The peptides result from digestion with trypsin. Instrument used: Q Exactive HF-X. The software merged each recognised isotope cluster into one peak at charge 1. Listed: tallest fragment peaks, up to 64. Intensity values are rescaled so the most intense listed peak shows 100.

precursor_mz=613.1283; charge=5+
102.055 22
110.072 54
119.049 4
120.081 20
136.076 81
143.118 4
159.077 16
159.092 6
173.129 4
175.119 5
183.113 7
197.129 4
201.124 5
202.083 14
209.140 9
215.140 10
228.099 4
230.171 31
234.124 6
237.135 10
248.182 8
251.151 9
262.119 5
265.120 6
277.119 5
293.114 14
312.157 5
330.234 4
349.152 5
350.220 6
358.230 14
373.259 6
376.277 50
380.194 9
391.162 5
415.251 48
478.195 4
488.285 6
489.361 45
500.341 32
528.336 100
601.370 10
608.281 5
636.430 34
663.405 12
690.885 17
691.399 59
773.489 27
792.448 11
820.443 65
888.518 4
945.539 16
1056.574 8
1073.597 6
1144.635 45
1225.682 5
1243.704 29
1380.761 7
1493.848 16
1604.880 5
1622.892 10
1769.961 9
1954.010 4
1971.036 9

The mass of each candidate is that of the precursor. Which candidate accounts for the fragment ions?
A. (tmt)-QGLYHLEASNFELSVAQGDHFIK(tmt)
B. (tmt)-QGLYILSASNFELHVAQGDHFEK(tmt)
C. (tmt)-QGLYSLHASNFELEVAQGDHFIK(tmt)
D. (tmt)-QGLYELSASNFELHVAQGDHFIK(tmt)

Option D: (tmt)-QGLYELSASNFELHVAQGDHFIK(tmt). A count of matched b and y ions gives 13 for A, 5 for B, 13 for C and 20 for D.

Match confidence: secure
Identified fragments:
m/z 376.277: y1
m/z 489.361: y2
m/z 636.430: y3
m/z 773.489: y4
m/z 888.518: y5
m/z 945.539: y6
m/z 1073.597: y7
m/z 1144.635: y8
m/z 1243.704: y9
m/z 1380.761: y10
m/z 690.885: y10^2
m/z 1493.848: y11
m/z 1622.892: y12
m/z 1769.961: y13
m/z 1971.036: y15
m/z 358.230: b1
m/z 415.251: b2
m/z 528.336: b3
m/z 691.399: b4
m/z 820.443: b5
m/z 1056.574: y7-NH3
m/z 1225.682: y9-H2O
m/z 1604.880: y12-H2O
m/z 1954.010: y15-NH3
m/z 330.234: a1
m/z 500.341: a3
m/z 663.405: a4
m/z 792.448: a5
m/z 159.077: int(SA)
m/z 173.129: int(LS-CO)
m/z 183.113: int(LS-H2O)
m/z 201.124: int(LS)
m/z 202.083: int(SN)
m/z 209.140: int(HV-CO)
m/z 234.124: int(NF-CO)
m/z 237.135: int(HV)
m/z 251.151: int(LH)
m/z 262.119: int(NF)
m/z 265.120: int(YE-CO)
m/z 277.119: int(FE)
m/z 293.114: int(YE)
m/z 349.152: int(SNF)
m/z 350.220: int(LHV)
m/z 380.194: int(ELH)
m/z 391.162: int(NFE)
m/z 478.195: int(SNFE)
m/z 102.055: imm E
m/z 110.072: imm H
m/z 120.081: imm F
m/z 136.076: imm Y
m/z 230.171: whole tag